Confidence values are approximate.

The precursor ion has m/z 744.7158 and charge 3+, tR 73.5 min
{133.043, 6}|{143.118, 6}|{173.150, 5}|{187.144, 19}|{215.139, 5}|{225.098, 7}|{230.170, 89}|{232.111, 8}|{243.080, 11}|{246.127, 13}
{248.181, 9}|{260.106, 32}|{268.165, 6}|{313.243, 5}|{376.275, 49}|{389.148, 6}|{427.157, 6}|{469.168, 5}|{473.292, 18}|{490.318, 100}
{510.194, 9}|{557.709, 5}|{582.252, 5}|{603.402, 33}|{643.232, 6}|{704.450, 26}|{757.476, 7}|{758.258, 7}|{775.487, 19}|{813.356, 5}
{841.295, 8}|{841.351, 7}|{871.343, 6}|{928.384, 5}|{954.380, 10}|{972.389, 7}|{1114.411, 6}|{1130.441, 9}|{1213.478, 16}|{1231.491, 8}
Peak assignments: 133.04 imm. C(cam), 187.14 internal-TL-CO, 215.14 internal-TL, 225.10 internal-HS, 230.17 tag ion, 232.11 a2+, 260.11 b2+, 376.28 y1+, 389.15 internal-C[+57.0215]ID, 427.16 internal-HSSD, 469.17 internal-DSEH, 473.29 y2-NH3+, 490.32 y2+, 603.40 y3+, 704.45 y4+, 757.48 y5-H2O+, 775.49 y5+, 813.36 a7+, 841.35 b7+, 928.38 b8+, 1130.44 b10+, 1213.48 b11-H2O+, 1231.49 b11+
Top hit: VC[+57.0215]IDSEHSSDTLLATLNK[+229.1629] (prob. 0.99)
PTMs: carbamidomethylation on C2 and a TMT 6/10/11-plex tag on K18 | Cleavages seen: 10 of 17 | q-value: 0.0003 | From protein: Copper transport protein ATOX1 (Atox1, O08997) | Species: Mus musculus | Precursor neutral mass: 2231.126 Da | Order taken from the database: V1-C2, I3-H7, S9-D10

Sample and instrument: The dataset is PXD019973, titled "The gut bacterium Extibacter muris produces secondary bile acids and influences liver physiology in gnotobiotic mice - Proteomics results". The sample under study is from Mus musculus. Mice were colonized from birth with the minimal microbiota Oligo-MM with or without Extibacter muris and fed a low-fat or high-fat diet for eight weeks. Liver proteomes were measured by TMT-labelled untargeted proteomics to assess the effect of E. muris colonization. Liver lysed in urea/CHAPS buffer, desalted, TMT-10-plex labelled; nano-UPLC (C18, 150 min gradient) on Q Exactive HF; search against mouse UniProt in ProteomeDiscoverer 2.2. Recorded for this sample: material: liver. For digestion, trypsin was used. Instrument: Q Exactive HF.